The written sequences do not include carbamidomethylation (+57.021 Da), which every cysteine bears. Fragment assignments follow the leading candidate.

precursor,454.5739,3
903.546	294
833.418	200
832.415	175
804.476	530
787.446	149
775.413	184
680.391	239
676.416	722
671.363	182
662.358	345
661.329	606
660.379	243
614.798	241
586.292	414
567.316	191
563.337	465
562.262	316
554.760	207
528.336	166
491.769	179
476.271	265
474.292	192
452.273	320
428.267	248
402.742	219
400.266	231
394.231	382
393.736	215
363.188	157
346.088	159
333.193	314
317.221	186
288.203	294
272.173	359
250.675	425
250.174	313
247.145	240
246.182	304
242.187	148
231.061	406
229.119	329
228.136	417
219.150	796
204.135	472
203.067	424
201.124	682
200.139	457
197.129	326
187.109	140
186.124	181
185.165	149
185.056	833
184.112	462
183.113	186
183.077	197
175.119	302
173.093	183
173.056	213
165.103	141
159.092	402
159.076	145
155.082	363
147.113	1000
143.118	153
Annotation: y1 175.119 | y2 272.173 | y3 400.266 | y4 563.337 | y5 676.416 | y6 804.476 | y6^2 402.742 | y7 903.546 | y7^2 452.273 | b2 231.061 | b3 346.088 | y6-NH3 787.446 | y6-NH3^2 394.231 | a2 203.067
First choice: DDDIVQLYKPR [firm, 99%]
Mods: none; Molecular formula: C60H96N16O20; Calculated monoisotopic mass: 1360.6987 Da; Share of listed intensity explained: 24%; Cleavages seen: 9 of 10; From protein: Ommochrome-binding protein (A0A8R1WIS7); Taxon: Bombyx mori; Measured neutral mass: 1360.700 Da; Order not shown by the fragments: none

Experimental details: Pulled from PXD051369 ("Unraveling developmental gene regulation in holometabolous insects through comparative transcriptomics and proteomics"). The sample under study is from Bombyx mori. Conditions of this sample: material: whole animal; time: pupa, day 3 post-pupation; stage: pupa. The digestion used trypsin. Acquisition details: instrument Orbitrap Exploris 480, fragmentation HCD.